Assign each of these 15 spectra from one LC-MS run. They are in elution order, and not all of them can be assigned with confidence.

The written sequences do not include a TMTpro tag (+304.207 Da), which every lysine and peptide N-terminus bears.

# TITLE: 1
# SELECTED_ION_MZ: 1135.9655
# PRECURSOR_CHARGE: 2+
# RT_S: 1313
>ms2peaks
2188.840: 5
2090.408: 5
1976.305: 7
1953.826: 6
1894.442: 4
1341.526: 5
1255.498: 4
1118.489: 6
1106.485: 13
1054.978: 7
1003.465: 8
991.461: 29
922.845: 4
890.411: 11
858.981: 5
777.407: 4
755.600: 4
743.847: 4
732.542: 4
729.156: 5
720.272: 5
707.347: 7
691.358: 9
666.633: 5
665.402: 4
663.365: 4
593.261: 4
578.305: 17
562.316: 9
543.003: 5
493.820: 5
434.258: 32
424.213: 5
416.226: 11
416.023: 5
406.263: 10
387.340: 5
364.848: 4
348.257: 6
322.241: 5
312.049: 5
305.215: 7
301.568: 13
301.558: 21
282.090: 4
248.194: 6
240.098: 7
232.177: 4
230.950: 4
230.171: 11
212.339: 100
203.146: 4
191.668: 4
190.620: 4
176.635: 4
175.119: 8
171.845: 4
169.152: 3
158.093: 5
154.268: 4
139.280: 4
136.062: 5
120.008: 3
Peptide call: EQENM(+15.99)DDTNS(+79.97)EQQFR
Estimated confidence: strong, 90%
Alternative assignments: EQENM(+15.99)DDT(+79.97)NSEQQFR (very weak, 10%)
Mods: oxidation on M5 and phosphorylation on S10
Precursor error: +2.0 ppm
Neutral mass: 2269.916 Da
Peak labels (top candidate):
- y1, 175.119
- y4, 578.305
- y5, 707.347
- b1, 434.258
- b2, 562.316
- b3, 691.358
- y1-17, 158.093
- y7-98, 890.411
- y8-98, 991.461
- y9-98, 1106.485
- b6-64, 1003.465
- b7-64, 1118.489
- a1, 406.263
- a3, 663.365
- cleaved tag, 305.215

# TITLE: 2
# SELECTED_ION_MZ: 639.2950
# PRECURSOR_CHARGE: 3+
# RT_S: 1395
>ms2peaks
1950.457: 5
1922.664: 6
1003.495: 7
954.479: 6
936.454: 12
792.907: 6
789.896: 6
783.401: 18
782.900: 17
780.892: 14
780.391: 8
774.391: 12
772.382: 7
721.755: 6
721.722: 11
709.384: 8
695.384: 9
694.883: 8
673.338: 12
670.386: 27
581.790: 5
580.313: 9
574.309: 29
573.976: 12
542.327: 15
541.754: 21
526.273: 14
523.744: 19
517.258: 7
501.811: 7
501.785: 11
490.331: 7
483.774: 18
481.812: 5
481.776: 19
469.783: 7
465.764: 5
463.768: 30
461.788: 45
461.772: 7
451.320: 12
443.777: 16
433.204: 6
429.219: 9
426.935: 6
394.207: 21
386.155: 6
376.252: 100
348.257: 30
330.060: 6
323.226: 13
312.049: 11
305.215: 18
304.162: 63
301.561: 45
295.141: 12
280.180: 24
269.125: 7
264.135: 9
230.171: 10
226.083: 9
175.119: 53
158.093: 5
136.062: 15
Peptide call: APS(+79.97)QPPS(+79.97)PTREER
Estimated confidence: very strong, 98%
Mods: phosphorylation on S3 and phosphorylation on S7
Precursor error: +3.6 ppm
Neutral mass: 1914.863 Da
Peak labels:
- y1, 175.119
- y2, 304.162
- y3, 433.204
- y6^2, 394.207
- b1, 376.252
- y1-17, 158.093
- b3-98, 542.327
- b4-98, 670.386
- a1, 348.257
- cleaved tag, 305.215

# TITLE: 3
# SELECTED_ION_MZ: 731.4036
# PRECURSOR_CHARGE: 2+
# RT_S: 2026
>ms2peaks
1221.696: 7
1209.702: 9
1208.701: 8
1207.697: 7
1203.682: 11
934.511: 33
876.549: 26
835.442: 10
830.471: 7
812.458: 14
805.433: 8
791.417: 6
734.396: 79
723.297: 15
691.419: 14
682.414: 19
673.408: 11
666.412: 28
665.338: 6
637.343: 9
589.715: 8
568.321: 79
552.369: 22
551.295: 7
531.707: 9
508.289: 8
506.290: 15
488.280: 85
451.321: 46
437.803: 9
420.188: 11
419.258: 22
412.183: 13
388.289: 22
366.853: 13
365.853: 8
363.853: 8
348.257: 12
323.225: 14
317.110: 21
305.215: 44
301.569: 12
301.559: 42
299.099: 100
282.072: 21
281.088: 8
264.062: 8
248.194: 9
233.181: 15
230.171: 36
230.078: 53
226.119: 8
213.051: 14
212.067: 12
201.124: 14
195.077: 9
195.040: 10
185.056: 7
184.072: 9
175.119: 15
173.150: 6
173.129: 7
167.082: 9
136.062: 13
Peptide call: NS(+79.97)PINTK
Estimated confidence: very strong, 99%
Mods: phosphorylation on S2
Precursor error: +2.8 ppm
Neutral mass: 1460.793 Da
Peak labels:
- y1, 451.321
- y2, 552.369
- y3, 666.412
- y5, 876.549
- b1, 419.258
- b2-98, 488.280
- b5-98, 812.458
- prec-98^2, 682.414
- cleaved tag, 305.215

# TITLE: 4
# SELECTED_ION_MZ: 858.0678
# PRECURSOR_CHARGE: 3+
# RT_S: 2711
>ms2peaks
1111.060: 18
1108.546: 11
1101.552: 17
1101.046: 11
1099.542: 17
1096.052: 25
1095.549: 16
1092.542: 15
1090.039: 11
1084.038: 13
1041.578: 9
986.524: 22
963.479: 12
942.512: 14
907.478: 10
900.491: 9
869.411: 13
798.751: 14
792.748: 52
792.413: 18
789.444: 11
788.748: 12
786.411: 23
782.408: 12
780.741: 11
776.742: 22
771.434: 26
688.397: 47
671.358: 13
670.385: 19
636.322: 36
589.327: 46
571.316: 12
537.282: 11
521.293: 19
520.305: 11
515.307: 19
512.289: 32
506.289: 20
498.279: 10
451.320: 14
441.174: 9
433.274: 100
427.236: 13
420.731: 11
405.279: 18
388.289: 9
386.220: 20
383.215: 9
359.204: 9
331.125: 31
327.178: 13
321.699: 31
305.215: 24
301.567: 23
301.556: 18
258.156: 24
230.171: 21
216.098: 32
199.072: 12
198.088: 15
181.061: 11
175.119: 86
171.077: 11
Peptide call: not identified
Neutral mass: 2571.182 Da

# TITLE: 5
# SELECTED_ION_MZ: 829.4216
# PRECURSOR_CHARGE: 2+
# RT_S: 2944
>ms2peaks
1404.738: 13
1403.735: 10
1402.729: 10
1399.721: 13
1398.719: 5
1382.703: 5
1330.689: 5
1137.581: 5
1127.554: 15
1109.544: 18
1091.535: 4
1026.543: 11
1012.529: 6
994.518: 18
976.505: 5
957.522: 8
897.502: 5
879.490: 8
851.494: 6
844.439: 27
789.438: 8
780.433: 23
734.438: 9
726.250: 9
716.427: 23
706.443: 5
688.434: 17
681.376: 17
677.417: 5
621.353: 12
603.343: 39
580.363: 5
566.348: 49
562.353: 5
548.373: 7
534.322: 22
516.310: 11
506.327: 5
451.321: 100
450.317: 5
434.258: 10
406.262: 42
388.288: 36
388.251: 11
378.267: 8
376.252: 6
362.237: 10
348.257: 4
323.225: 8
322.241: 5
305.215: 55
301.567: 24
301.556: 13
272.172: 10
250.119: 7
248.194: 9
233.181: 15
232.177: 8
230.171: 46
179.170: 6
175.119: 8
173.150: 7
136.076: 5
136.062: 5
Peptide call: TQS(+79.97)IYDDK
Estimated confidence: very strong, 99%
Mods: phosphorylation on S3
Precursor error: +1.8 ppm
Neutral mass: 1656.829 Da
Peak labels:
- y1, 451.321
- y2, 566.348
- y3, 681.376
- y4, 844.439
- y5, 957.522
- b1, 406.262
- b2, 534.322
- y6-98, 1026.543
- b2-18, 516.310
- b3-98, 603.343
- b4-98, 716.427
- b5-98, 879.490
- b6-98, 994.518
- b7-98, 1109.544
- a1, 378.267
- a2, 506.327
- prec-98^2, 780.433
- imm(Y), 136.076
- cleaved tag, 305.215

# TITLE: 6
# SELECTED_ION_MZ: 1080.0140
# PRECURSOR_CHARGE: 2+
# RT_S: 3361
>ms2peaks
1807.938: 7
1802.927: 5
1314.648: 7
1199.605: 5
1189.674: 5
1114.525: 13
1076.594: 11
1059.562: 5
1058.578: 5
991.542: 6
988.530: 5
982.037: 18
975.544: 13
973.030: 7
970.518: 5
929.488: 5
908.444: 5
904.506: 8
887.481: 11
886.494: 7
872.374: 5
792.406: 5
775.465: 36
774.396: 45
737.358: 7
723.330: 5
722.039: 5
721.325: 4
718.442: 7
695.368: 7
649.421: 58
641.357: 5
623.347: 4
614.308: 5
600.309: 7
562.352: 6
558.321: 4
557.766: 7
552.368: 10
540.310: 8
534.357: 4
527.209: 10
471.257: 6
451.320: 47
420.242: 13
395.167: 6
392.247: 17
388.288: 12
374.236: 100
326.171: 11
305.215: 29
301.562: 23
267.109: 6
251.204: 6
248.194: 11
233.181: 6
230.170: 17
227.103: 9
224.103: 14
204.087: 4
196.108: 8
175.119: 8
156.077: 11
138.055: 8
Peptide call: SPS(+79.97)TDITAEGS(+79.97)PTK
Estimated confidence: weak, 55%
Alternative assignments: S(+79.97)PSTDITAEGS(+79.97)PTK (very weak, 25%); SPST(+79.97)DITAEGS(+79.97)PTK (very weak, 20%)
Neutral mass: 2158.013 Da
Peak labels (top candidate):
- y1, 451.320
- y2, 552.368
- y3, 649.421
- b1, 392.247
- b5, 872.374
- y2-18, 534.357
- y4-98, 718.442
- y5-98, 775.465
- y6-98, 904.506
- y7-98, 975.544
- y8-98, 1076.594
- y9-98, 1189.674
- b3-98, 558.321
- b5-98, 774.396
- b6-98, 887.481
- b7-98, 988.530
- b8-98, 1059.562
- cleaved tag, 305.215

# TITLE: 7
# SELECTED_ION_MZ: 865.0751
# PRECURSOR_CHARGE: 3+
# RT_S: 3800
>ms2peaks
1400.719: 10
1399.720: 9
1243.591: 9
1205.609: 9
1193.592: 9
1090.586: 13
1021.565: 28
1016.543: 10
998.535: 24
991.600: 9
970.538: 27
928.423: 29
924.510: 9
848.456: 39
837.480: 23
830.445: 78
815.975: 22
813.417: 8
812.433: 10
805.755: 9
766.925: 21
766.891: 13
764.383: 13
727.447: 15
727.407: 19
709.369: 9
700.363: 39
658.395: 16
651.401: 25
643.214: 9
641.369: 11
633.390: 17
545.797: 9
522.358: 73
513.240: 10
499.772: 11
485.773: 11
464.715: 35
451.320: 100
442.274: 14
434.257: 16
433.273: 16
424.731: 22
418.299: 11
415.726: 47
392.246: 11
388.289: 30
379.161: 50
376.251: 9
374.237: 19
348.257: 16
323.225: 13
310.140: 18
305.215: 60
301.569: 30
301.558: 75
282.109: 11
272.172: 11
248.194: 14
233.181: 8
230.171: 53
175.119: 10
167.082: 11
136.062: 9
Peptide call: QRS(+79.97)GDPAPPDS(+79.97)PSWEAK
Estimated confidence: very strong, 99%
Mods: phosphorylation on S3 and phosphorylation on S11
Precursor error: +4.9 ppm
Neutral mass: 2592.203 Da
Peak labels:
- y1, 451.320
- y2, 522.358
- y3, 651.401
- y4, 837.480
- y5, 924.510
- y6, 1021.565
- b1, 433.273
- b5, 928.423
- b5^2, 464.715
- b6^2, 513.240
- y3-18, 633.390
- y7-98, 1090.586
- y7-98^2, 545.797
- y8-98, 1205.609
- y10-98, 1399.720
- y10-98^2, 700.363
- b3-98, 658.395
- b5-98, 830.445
- b5-98^2, 415.726
- b7-98, 998.535
- b7-98^2, 499.772
- internal PPD, 310.140
- cleaved tag, 305.215
- y10-98+i, 1400.719

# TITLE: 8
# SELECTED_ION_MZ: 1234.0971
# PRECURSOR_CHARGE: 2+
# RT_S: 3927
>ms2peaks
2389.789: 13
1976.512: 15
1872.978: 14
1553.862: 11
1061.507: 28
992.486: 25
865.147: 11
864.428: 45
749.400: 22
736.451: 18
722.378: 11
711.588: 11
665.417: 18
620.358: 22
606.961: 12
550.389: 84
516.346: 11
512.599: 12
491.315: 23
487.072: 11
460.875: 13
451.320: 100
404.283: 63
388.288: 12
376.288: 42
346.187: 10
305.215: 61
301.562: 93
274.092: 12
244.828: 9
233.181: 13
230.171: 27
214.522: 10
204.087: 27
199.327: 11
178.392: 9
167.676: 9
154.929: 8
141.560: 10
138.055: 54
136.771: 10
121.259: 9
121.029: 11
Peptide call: VSEEDQS(+79.97)LENSEADVK
Estimated confidence: moderate, 65%
Alternative assignments: VSEEDQSLENS(+79.97)EADVK (very weak, 35%)
Neutral mass: 2466.180 Da
Peak labels (top candidate):
- y1, 451.320
- y2, 550.389
- y3, 665.417
- y4, 736.451
- b1, 404.283
- b2, 491.315
- b3, 620.358
- b4, 749.400
- b5, 864.428
- b6, 992.486
- b7-98, 1061.507
- a1, 376.288
- cleaved tag, 305.215

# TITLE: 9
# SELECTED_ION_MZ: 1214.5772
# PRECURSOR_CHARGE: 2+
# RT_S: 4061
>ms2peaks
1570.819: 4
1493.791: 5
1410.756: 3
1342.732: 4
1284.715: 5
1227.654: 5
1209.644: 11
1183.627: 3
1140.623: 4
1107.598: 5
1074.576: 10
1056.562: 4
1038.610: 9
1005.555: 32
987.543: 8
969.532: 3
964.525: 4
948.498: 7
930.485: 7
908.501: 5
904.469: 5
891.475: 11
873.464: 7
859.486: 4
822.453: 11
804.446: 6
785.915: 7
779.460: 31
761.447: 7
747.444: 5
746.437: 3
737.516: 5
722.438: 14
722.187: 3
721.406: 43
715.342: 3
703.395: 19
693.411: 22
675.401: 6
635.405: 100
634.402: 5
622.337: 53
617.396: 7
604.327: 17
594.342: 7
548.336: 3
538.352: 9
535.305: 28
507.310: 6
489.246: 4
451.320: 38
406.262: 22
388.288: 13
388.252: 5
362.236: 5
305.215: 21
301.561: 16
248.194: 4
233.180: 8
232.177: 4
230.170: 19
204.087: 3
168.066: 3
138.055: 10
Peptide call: TESVTS(+79.97)GPLS(+79.97)PEGSPSK
Estimated confidence: very strong, 98%
Mods: phosphorylation on S6 and phosphorylation on S10
Precursor error: -2.9 ppm
Neutral mass: 2427.140 Da
Peak labels:
- y1, 451.320
- y2, 538.352
- y3, 635.405
- y4, 722.438
- y5, 779.460
- y6, 908.501
- y7, 1005.555
- b1, 406.262
- b2, 535.305
- b3, 622.337
- b4, 721.406
- b5, 822.453
- y3-18, 617.396
- y5-18, 761.447
- y7-18, 987.543
- y8-98, 1074.576
- y10-98, 1284.715
- b3-18, 604.327
- b4-18, 703.395
- b5-18, 804.446
- b6-98, 891.475
- b7-98, 948.498
- a2, 507.310
- a3, 594.342
- a4, 693.411
- cleaved tag, 305.215

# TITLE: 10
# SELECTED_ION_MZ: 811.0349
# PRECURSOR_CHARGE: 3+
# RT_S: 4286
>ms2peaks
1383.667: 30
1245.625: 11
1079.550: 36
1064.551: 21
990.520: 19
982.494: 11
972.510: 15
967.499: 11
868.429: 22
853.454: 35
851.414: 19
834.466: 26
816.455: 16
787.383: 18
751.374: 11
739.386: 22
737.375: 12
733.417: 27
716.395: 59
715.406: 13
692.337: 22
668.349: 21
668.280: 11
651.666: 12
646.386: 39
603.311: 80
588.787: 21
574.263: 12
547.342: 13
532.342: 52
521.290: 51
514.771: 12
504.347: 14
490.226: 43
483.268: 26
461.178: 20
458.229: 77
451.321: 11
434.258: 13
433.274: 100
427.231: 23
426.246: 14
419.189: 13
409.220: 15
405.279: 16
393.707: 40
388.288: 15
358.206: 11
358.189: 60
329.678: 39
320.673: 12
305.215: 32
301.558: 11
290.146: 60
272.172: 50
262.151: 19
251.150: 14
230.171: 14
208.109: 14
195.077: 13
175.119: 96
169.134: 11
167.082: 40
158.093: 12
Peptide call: QVNSTSS(+79.97)PS(+79.97)PEHLLAEDR
Estimated confidence: moderate, 65%
Alternative assignments: QVNSTS(+79.97)SPS(+79.97)PEHLLAEDR (very weak, 35%)
Neutral mass: 2430.083 Da
Peak labels (top candidate):
- y1, 175.119
- y2, 290.146
- y3, 419.189
- y4, 490.226
- y5, 603.311
- y6, 716.395
- y7, 853.454
- y7^2, 427.231
- y8, 982.494
- y9, 1079.550
- b1, 433.274
- b2, 532.342
- b3, 646.386
- b4, 733.417
- b5, 834.466
- y1-17, 158.093
- y11-98, 1245.625
- b4-18, 715.406
- b5-18, 816.455
- b7-98, 990.520
- a1, 405.279
- a2, 504.347
- internal HL, 251.150
- cleaved tag, 305.215

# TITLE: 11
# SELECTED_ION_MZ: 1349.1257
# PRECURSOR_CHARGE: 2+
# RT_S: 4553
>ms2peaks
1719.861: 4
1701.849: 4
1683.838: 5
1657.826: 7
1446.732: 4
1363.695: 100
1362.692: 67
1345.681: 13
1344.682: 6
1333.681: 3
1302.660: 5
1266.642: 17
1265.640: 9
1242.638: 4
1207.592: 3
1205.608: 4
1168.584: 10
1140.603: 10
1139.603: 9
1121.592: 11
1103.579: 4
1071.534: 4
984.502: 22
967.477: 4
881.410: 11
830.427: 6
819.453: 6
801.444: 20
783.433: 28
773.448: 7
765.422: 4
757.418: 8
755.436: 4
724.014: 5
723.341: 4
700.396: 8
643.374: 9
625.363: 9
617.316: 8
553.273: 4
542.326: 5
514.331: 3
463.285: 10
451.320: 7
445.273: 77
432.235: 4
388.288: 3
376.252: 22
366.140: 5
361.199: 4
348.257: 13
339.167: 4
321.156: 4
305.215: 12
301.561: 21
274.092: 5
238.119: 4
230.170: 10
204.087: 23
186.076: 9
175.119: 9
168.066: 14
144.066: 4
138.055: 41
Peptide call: AS(+79.97)PTGTPGTT(+79.97)PPPSPGGGVGGAAWR
Estimated confidence: moderate, 80%
Alternative assignments: AS(+79.97)PTGTPGT(+79.97)TPPPSPGGGVGGAAWR (very weak, 5%); AS(+79.97)PTGT(+79.97)PGTTPPPSPGGGVGGAAWR (very weak, 5%)
Neutral mass: 2696.237 Da
Peak labels (top candidate):
- y1, 175.119
- y2, 361.199
- y3, 432.235
- y6, 617.316
- y9, 830.427
- y11, 984.502
- y12, 1071.534
- y13, 1168.584
- y14, 1265.640
- y15, 1362.692
- b1, 376.252
- y11-17, 967.477
- y15-18, 1344.682
- b2-98, 445.273
- b3-98, 542.326
- b4-98, 643.374
- b4-18, 723.341
- b5-98, 700.396
- b6-98, 801.444
- b6-18, 881.410
- a1, 348.257
- internal PSPG, 339.167
- cleaved tag, 305.215
- y15+i, 1363.695

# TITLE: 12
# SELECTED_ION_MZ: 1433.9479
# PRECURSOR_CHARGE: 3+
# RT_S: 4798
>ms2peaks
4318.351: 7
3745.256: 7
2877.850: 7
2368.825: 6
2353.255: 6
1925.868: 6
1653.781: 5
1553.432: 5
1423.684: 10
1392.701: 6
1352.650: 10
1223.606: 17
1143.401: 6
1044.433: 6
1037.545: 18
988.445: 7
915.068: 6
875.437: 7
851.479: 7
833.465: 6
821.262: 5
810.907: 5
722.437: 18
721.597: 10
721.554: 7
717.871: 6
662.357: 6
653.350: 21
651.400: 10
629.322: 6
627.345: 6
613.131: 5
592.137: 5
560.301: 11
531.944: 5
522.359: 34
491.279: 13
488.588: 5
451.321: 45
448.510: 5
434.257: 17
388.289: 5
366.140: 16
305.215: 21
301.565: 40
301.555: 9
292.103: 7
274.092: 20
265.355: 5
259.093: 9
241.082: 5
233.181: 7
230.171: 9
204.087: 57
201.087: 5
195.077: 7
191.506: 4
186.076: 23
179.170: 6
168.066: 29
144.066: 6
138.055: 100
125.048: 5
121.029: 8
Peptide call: EGS(+79.97)S(+79.97)EKDEGEQEEEEGETEAEGEGEEAEAK
Estimated confidence: strong, 85%
Mods: phosphorylation on S3 and phosphorylation on S4
Precursor error: +2.9 ppm
Neutral mass: 4298.822 Da
Peak labels:
- y1, 451.321
- y2, 522.359
- y3, 651.400
- y4, 722.437
- y5, 851.479
- y7, 1037.545
- y9, 1223.606
- y10, 1352.650
- y11, 1423.684
- y13, 1653.781
- b1, 434.257
- b2, 491.279
- y5-18, 833.465
- b3-98, 560.301
- b12-98^2, 988.445
- cleaved tag, 305.215

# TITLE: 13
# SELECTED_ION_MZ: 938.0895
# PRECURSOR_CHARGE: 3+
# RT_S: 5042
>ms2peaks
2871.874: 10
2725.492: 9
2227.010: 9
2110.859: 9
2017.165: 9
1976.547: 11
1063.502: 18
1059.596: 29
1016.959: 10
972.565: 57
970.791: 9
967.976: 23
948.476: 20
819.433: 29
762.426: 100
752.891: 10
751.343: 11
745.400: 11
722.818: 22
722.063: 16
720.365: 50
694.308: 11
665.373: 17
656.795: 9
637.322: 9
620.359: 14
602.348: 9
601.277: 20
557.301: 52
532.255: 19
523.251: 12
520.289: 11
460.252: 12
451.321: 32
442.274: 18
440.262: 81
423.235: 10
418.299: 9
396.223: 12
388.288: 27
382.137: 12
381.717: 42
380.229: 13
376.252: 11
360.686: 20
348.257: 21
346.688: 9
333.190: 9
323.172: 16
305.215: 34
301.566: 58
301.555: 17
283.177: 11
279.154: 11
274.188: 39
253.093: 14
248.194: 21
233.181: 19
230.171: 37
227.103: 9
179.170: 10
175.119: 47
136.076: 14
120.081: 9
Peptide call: HDYVEDS(+79.97)S(+79.97)EGGLSPLPPQPPAR
Estimated confidence: moderate, 65%
Alternative assignments: HDYVEDSS(+79.97)EGGLS(+79.97)PLPPQPPAR (very weak, 15%); HDYVEDS(+79.97)SEGGLS(+79.97)PLPPQPPAR (very weak, 15%)
Neutral mass: 2811.247 Da
Peak labels (top candidate):
- y1, 175.119
- y4, 440.262
- y6, 665.373
- y6^2, 333.190
- y7, 762.426
- y7^2, 381.717
- y9, 972.565
- y10, 1059.596
- b1, 442.274
- b2, 557.301
- b2^2, 279.154
- b3, 720.365
- b3^2, 360.686
- b4, 819.433
- b5, 948.476
- b6, 1063.502
- b6^2, 532.255
- y4-17, 423.235
- y7-17, 745.400
- b6-18^2, 523.251
- internal PPQ, 323.172
- imm(Y), 136.076
- cleaved tag, 305.215

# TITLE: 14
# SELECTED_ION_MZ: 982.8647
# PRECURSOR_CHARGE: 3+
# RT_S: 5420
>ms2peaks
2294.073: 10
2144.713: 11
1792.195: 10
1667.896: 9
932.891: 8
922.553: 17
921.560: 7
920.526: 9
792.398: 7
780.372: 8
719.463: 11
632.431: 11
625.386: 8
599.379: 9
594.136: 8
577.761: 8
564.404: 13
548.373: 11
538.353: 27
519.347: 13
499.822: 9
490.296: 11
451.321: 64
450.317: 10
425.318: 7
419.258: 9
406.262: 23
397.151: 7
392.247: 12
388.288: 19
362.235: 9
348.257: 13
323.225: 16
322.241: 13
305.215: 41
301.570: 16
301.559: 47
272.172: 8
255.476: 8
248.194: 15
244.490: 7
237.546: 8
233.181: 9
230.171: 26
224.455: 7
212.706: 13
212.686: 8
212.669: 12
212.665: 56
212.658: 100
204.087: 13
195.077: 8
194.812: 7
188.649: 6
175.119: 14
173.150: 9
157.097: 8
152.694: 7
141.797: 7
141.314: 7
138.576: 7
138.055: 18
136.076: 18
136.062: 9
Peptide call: TLLSET(+79.97)SSQSSKSPSLSSK
Estimated confidence: very weak, 35%
Alternative assignments: TLLSETS(+79.97)SQSSKSPSLSSK (very weak, 20%); TLLSETSS(+79.97)QSSKSPSLSSK (very weak, 15%); TLLSETSSQSSKS(+79.97)PSLSSK (very weak, 10%)
Neutral mass: 2945.572 Da
Peak labels (top candidate):
- y1, 451.321
- y2, 538.353
- y3, 625.386
- y6, 922.553
- b1, 406.262
- b2, 519.347
- b3, 632.431
- b4, 719.463
- b12-98^2, 920.526
- cleaved tag, 305.215

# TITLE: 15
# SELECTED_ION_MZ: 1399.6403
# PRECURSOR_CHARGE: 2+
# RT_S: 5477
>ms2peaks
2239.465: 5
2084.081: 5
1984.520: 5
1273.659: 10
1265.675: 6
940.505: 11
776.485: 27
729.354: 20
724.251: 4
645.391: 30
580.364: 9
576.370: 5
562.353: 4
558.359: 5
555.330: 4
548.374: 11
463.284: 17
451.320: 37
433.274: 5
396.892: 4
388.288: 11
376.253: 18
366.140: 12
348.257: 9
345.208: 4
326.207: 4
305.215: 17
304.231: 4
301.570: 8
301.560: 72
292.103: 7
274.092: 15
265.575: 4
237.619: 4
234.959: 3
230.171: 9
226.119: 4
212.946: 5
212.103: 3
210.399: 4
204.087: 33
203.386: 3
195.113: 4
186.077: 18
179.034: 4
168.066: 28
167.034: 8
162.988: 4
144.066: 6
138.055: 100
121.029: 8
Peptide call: ASLS(+79.97)PM(+15.99)DEPVPDSES(+79.97)PVEK
Estimated confidence: moderate, 80%
Alternative assignments: ASLS(+79.97)PM(+15.99)DEPVPDS(+79.97)ESPVEK (very weak, 10%)
Neutral mass: 2797.266 Da
Peak labels (top candidate):
- y1, 451.320
- y2, 580.364
- y4, 776.485
- b1, 376.253
- b2, 463.284
- b3, 576.370
- y2-18, 562.353
- y9-98, 1273.659
- b3-18, 558.359
- b4-98, 645.391
- a1, 348.257
- a3, 548.374
- cleaved tag, 305.215

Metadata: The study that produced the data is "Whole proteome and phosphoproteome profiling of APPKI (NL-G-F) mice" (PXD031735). Sample source (organism): Mus musculus. Recorded for this sample: material: brain. Digestion was done with trypsin. The peptide ions were fragmented by HCD; the mass spectrometer was Q Exactive HF.